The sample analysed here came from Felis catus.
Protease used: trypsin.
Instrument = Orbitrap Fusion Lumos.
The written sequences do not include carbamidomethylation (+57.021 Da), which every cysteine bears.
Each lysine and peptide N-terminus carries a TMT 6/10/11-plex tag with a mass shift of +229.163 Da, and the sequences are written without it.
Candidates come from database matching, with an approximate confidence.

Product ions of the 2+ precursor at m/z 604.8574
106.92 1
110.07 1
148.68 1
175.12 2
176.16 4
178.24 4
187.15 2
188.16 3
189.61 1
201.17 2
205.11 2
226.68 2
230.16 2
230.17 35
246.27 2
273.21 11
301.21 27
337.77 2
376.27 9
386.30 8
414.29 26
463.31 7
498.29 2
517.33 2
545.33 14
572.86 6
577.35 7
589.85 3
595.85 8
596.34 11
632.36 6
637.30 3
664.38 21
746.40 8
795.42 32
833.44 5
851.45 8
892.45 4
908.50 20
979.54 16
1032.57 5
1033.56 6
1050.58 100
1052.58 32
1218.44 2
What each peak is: y1 +K at 376.27, y2 +S at 463.31, y3 +N at 577.35, y4 +S at 664.38, y5 +M at 795.42, y6 +I at 908.50, b1 +A at 301.21, b2 +I at 414.29, b3 +M at 545.33, b4 +S at 632.36, b5 +N at 746.40, b6 +S at 833.44, a1 at 273.21, a2 at 386.30, a3 at 517.33, parent-H2O^2+ at 595.85, parent-NH3^2+ at 596.34, whole tag at 230.17
Possible sequences: {"AIMSNSK": "firm"}
Precursor mass error: +0.2 ppm
Matched intensity: 54%
Protein match: Globin A1 (GLNA1, M3WVZ4)
Protein positions: 54-60
Taxon: Felis catus
Order not fixed by the main ion series: none